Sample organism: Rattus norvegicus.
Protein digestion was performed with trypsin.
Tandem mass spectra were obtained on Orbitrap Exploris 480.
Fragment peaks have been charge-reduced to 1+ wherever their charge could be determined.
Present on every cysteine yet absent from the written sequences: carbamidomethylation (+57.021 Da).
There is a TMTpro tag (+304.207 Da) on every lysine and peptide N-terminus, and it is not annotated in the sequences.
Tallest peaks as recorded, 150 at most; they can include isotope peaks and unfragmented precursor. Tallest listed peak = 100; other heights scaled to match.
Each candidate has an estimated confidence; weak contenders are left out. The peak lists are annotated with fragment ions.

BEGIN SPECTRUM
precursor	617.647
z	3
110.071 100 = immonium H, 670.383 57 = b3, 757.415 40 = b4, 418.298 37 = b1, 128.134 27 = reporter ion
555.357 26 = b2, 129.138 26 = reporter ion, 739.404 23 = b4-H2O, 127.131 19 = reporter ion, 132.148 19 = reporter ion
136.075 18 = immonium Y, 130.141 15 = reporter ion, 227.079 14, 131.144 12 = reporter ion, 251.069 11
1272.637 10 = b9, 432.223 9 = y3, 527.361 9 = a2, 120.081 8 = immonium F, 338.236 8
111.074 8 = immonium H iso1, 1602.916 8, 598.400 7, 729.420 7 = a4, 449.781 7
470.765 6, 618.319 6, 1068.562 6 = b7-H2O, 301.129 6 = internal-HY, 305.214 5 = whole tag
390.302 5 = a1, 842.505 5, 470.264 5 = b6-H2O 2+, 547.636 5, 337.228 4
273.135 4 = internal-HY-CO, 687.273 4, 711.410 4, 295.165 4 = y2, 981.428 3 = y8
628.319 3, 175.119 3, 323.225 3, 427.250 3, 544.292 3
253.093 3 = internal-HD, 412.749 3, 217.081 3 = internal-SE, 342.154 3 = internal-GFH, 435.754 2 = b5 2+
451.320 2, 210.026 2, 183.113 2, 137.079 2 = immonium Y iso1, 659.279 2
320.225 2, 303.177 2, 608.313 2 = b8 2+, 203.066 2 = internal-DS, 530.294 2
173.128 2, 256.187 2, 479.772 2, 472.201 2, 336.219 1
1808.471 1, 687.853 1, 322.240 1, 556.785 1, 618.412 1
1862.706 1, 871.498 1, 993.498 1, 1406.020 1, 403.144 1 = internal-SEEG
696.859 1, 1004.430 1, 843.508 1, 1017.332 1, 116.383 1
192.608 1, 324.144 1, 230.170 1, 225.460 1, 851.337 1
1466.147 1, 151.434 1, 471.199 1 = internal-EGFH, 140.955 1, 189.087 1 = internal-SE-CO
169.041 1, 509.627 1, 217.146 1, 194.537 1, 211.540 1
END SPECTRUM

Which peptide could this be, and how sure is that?
#1 LHDSISEEGFHYL (prob. 0.99)

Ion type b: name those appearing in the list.
b1, b2, b3, b4, b5, b8 and b9.